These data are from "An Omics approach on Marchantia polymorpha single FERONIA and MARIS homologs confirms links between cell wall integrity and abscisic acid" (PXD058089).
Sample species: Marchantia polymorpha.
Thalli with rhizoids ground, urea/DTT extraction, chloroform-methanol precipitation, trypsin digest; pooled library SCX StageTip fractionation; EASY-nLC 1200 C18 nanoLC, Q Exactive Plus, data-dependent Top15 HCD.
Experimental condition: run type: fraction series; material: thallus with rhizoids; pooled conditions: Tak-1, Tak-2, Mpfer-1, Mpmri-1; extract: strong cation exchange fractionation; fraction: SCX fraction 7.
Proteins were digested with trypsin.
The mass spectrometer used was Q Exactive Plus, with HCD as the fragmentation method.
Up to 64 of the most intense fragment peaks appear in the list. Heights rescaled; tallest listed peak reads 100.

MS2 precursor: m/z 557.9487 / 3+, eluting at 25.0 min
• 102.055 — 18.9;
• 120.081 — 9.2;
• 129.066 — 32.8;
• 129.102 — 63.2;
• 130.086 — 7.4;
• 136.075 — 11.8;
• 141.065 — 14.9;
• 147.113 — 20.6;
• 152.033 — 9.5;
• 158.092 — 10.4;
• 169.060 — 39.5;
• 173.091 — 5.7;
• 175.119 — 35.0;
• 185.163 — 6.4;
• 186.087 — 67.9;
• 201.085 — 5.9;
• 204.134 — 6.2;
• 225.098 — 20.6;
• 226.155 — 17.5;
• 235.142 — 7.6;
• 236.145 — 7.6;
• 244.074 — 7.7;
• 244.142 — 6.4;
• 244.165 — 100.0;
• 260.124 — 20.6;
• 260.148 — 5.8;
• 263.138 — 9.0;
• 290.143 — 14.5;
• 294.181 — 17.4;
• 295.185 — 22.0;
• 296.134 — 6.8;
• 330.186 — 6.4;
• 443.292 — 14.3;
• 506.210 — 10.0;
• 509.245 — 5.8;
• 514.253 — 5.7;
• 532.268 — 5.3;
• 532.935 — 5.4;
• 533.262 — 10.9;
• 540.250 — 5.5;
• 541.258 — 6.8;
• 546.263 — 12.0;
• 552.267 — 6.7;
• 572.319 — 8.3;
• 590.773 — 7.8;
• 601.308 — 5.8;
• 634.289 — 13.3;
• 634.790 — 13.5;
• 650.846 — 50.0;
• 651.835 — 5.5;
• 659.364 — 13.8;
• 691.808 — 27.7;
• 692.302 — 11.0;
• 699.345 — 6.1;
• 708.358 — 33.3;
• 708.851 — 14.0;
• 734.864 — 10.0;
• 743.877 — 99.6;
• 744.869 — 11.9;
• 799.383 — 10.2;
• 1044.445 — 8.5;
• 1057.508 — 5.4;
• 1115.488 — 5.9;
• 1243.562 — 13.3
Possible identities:
#1 GQADVRGEAESEAKPK | 99%
PTMs: none | Formula: C68H114N22O27 | Calculated mass: 1670.8224 Da | Error: +1.1 ppm | Bonds covered: 8 of 15 | Stretches of unproven order: G1-Q2, R6-E10, S11-E12, A13-K14
Assignments: 147.113: y1, 244.165: y2, 443.292: y4, 659.364: y6, 330.186: y6++, 601.308: y11++, 650.846: y12++, 708.358: y13++, 743.877: y14++, 186.087: b2, 129.102: y1-H2O, 130.086: y1-NH3, 226.155: y2-H2O, 514.253: y10-H2O++, 699.345: y13-H2O++, 734.864: y14-H2O++, 169.060: b2-NH3, 158.092: a2, 552.267: precursor-NH3+++, 173.091: internal EA-CO, 201.085: internal EA, 102.055: Imm-E